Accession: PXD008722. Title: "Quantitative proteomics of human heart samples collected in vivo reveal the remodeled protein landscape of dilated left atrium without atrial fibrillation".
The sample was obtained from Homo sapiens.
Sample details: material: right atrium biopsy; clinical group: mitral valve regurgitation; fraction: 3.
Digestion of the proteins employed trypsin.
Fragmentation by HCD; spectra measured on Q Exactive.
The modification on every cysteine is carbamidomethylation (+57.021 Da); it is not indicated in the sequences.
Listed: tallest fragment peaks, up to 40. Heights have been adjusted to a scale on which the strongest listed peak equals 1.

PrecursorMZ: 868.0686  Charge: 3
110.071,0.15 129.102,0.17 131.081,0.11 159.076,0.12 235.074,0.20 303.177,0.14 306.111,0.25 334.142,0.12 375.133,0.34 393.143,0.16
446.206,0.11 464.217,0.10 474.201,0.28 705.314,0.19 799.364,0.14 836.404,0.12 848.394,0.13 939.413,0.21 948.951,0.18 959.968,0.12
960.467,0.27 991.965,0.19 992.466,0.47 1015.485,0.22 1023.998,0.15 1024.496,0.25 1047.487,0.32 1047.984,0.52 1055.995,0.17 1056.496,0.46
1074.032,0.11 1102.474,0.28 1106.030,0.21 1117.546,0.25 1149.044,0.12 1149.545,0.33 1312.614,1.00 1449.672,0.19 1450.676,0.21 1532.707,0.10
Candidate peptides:
* SAM[+15.9949]SVQSSLVM[+15.9949]HPIYAYGSEEQR	confident
Mods: oxidation on M3 and oxidation on M11
Calculated mass: 2601.1839 Da
Intensity explained: 69%
Cleavages seen: 12 of 22
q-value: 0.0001
Protein match: Glutaryl-CoA dehydrogenase, mitochondrial (GCDH, Q92947)
Taxon: Homo sapiens
Neutral mass: 2601.184 Da
Order not fixed by the main ion series: S1-A2, S7-L9, V10-M11, P13-I14, A16-Y17, G18-E21, Q22-R23
Identified fragments:
110.071  Imm-H
131.081  a2
159.076  b2
235.074  internal-M[+15.9949]S
303.177  y2
306.111  b3
334.142  internal-M[+15.9949]SV
375.133  b4-H2O
393.143  b4
474.201  b5-H2O
705.314  y6
848.394  y14++
939.413  y8
959.968  y17-CH4SO++
960.467  y17-CH4SO++ iso1
991.965  y17++
1023.998  y18-CH4SO++
1024.496  y18-CH4SO++ iso1
1047.487  y18-NH3++
1047.984  y18-NH3++ iso1
1055.995  y18++
1102.474  y9
1149.044  y20++
1312.614  y11
1449.672  y12
1450.676  y12 iso1
1532.707  y13-CH4SO